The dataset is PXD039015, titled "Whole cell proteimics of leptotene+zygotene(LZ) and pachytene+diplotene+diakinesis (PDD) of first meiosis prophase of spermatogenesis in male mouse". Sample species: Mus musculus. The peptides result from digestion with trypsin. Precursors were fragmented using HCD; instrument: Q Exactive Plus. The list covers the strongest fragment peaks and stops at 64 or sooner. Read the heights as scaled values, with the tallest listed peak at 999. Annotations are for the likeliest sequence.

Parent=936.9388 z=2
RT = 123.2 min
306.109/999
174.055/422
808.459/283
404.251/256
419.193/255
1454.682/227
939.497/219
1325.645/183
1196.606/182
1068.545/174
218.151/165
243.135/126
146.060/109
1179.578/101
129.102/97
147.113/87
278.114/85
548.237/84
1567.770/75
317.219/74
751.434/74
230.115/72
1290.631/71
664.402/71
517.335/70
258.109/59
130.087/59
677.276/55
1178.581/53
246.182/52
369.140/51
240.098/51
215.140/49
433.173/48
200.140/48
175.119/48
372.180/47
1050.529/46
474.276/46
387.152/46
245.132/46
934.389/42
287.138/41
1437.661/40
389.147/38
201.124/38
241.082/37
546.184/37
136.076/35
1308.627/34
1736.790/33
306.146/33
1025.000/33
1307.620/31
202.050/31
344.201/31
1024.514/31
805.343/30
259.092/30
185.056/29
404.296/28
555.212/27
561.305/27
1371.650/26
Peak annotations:
y1: 147.113
y2: 218.151
y3: 317.219
y4: 404.251
y5: 517.335
y6: 664.402
y7: 751.434
y8: 808.459
y9: 939.497
y10: 1068.545
y11: 1196.606
y12: 1325.645
y13: 1454.682
y14: 1567.770
b2: 306.109
b3: 419.193
b4: 548.237
b5: 677.276
b6: 805.343
b7: 934.389
y1-H2O: 129.102
y1-NH3: 130.087
y2-H2O: 200.140
y2-NH3: 201.124
y10-H2O: 1050.529
y11-H2O: 1178.581
y11-NH3: 1179.578
y12-H2O: 1307.620
y12-NH3: 1308.627
y13-NH3: 1437.661
a2: 278.114
int(IE-CO): 215.140
int(EQ-CO): 230.115
int(EQ-H2O): 240.098
int(EE-H2O): 241.082
int(IE): 243.135
int(EQ): 258.109
int(EE): 259.092
int(EEQ-H2O): 369.140
int(IEE): 372.180
int(EEQ): 387.152
int(QEM): 389.147
Candidate: SW[Dioxidation]IEEQEMGSFLSVAK
Chance of being right: 90%
Formula: C82H125N19O29S
Matched intensity: 79%
Protein: Cytosol aminopeptidase (Lap3, Q9CPY7)
Species: Mus musculus
Neutral mass: 1871.863 Da